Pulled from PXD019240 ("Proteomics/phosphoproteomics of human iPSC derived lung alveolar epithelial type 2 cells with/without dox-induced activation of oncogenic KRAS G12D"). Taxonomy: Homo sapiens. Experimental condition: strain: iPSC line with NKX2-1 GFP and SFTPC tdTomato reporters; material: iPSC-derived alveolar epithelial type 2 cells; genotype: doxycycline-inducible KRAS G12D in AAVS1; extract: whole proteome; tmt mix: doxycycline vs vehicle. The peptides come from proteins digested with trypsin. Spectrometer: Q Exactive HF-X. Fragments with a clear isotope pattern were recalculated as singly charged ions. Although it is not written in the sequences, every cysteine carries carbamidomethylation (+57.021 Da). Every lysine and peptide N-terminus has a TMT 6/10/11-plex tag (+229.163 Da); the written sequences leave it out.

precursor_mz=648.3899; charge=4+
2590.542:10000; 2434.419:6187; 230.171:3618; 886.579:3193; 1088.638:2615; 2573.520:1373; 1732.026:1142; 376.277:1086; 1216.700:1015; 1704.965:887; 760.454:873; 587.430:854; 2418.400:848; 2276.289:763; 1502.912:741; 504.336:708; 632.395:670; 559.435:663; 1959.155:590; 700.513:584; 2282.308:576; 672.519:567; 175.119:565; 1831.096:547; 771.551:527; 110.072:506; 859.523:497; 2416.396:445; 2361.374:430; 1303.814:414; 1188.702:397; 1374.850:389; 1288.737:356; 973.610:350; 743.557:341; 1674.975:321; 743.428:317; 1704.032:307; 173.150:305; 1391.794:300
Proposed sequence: KLADSDQASKVQQQK
Estimated probability: 99%
Mods: only the fixed ones | Calculated monoisotopic mass: 2589.5261 Da | Precursor mass error: +1.7 ppm | Explained intensity: 72% | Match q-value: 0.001 | From protein: Nuclear mitotic apparatus protein 1 (NUMA1, Q14980) | Neutral mass: 2589.530 Da
Peak labels: 230.171: tag ion; 376.277: y(1); 504.336: y(2); 559.435: a(1); 587.430: b(1); 632.395: y(3); 672.519: a(2); 700.513: b(2); 743.428: y(4)-17; 743.557: a(3); 760.454: y(4); 771.551: b(3); 859.523: y(5); 886.579: b(4); 973.610: b(5); 1088.638: b(6); 1188.702: a(7); 1216.700: b(7); 1303.814: y(7); 1374.850: y(8); 1502.912: y(9); 1704.032: a(10); 1704.965: y(11); 1732.026: b(10); 1831.096: b(11); 1959.155: b(12); 2590.542: prec